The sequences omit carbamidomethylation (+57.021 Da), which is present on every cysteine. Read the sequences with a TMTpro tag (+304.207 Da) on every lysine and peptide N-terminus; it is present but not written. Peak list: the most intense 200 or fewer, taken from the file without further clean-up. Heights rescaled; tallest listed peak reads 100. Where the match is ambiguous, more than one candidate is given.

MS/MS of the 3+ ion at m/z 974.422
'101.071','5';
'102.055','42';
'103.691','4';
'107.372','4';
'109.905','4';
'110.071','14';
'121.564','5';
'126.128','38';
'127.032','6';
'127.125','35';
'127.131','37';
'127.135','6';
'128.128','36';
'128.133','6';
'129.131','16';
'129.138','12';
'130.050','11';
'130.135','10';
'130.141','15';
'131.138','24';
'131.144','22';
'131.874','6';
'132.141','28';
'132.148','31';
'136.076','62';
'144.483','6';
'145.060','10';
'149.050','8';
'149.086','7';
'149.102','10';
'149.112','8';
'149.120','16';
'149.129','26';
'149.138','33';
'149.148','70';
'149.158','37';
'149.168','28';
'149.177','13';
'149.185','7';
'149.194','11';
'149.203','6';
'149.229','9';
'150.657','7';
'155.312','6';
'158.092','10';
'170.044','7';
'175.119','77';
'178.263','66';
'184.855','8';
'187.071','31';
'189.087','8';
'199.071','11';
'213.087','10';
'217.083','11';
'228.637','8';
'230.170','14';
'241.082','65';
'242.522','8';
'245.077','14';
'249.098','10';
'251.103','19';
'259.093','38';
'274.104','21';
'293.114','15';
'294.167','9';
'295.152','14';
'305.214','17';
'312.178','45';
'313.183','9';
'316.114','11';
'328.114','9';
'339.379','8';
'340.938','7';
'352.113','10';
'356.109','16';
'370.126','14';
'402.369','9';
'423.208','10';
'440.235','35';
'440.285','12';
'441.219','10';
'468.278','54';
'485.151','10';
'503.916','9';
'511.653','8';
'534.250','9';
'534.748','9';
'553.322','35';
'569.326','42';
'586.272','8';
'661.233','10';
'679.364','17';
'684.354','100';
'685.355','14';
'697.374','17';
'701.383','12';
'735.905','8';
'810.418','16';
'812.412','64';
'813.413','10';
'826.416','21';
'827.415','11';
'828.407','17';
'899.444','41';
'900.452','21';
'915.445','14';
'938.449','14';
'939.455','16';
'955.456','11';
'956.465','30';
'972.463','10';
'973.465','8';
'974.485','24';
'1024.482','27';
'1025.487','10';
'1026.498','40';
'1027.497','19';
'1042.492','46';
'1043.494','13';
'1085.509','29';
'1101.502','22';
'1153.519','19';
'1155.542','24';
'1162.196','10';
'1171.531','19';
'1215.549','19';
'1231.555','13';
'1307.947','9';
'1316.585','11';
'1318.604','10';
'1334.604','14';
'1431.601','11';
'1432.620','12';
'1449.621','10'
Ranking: none found
Measured neutral mass: 2920.244 Da

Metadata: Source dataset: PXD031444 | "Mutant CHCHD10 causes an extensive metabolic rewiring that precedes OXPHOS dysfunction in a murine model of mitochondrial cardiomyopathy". Organism: Mus musculus. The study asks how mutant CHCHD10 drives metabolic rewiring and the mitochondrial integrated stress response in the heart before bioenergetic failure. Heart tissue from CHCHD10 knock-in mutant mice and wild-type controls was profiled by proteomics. Recorded for this sample: material: heart. Proteins were cut into peptides with trypsin. Spectra were recorded on Orbitrap Fusion Lumos using HCD fragmentation.